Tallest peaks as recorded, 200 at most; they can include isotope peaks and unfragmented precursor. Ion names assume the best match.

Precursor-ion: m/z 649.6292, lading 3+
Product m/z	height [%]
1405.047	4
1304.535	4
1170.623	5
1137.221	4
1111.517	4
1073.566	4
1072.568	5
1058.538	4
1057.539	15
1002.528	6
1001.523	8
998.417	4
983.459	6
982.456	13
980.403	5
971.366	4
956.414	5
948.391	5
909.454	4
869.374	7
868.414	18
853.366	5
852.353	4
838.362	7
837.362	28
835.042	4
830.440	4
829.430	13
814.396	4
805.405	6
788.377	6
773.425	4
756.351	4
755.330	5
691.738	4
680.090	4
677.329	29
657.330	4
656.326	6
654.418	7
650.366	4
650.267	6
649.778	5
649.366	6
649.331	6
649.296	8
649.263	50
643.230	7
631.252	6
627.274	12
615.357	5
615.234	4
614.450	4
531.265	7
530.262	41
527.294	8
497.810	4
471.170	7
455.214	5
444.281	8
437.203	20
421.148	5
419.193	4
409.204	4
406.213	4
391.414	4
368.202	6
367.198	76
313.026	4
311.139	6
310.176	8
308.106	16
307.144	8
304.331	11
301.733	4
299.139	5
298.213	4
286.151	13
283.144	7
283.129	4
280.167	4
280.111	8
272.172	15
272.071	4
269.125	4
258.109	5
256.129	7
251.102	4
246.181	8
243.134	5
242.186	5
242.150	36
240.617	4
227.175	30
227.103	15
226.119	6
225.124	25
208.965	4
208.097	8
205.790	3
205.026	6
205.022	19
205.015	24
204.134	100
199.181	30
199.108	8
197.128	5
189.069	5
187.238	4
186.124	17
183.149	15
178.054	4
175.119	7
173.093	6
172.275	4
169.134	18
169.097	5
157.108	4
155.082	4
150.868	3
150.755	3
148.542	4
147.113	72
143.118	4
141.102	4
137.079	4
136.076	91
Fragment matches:
- 147.113: y1
- 204.134: y2
- 367.198: y3
- 530.262: y4
- 677.329: y5
- 837.362: y6
- 853.366: y13²⁺
- 242.150: b2
- 527.294: b4
- 868.414: b7
- 982.456: b8
- 186.124: y2-H2O
- 948.391: y7-NH3
- 225.124: b2-NH3
- 199.108: internal PE-CO
- 227.103: internal PE
- 258.109: internal QE
- 280.111: internal C(+57.02)F-CO
- 283.144: internal FY-CO
- 286.151: internal ER
- 308.106: internal C(+57.02)F
- 311.139: internal FY
- 471.170: internal C(+57.02)FY
- 136.076: immonium Y
- 137.079: immonium Y+i
- 368.202: y3+i
- 531.265: y4+i
- 838.362: y6+i
- 983.459: b8+i
Best match: LQERPEDNQC(+57.02)FYYGK - firm, 99%
Modifications: carbamidomethylation on C10
Formula: C85H123N23O28S
Calculated monoisotopic mass: 1945.8629 Da
Explained intensity: 50%
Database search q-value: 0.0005

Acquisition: The sample was digested using trypsin. Instrument = Q Exactive.